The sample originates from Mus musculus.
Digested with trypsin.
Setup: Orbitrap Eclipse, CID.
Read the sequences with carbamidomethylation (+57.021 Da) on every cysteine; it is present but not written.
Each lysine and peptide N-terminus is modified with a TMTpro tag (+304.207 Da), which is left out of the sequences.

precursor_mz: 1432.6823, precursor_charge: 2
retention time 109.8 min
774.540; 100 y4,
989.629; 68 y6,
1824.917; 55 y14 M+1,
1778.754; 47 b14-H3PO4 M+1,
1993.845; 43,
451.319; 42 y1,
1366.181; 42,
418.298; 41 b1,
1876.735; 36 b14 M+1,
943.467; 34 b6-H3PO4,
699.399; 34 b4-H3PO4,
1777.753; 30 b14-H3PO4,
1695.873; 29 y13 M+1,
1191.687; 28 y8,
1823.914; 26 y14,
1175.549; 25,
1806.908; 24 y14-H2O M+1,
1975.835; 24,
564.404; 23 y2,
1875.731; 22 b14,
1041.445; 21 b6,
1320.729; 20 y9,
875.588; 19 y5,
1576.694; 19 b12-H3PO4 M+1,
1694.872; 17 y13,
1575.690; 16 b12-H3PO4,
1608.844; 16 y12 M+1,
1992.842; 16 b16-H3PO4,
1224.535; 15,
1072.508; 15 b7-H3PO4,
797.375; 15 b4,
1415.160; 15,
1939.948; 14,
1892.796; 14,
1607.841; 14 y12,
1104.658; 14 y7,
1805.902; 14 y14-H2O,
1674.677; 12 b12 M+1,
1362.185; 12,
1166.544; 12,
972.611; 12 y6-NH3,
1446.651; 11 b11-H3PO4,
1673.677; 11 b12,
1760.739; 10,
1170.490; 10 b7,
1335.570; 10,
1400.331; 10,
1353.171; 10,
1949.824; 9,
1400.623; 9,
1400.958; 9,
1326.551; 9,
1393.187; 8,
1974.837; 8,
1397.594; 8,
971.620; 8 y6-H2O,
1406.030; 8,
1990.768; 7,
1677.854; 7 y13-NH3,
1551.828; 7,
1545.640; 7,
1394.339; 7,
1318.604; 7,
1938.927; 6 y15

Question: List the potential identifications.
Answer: LPS[+79.9663]DEDESGTEESDNTPLLK - near certain, 99%

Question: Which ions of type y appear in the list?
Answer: y1, y2, y4, y5, y6, y7, y8, y9, y12, y13, y14 and y15.

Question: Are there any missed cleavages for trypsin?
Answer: It has none.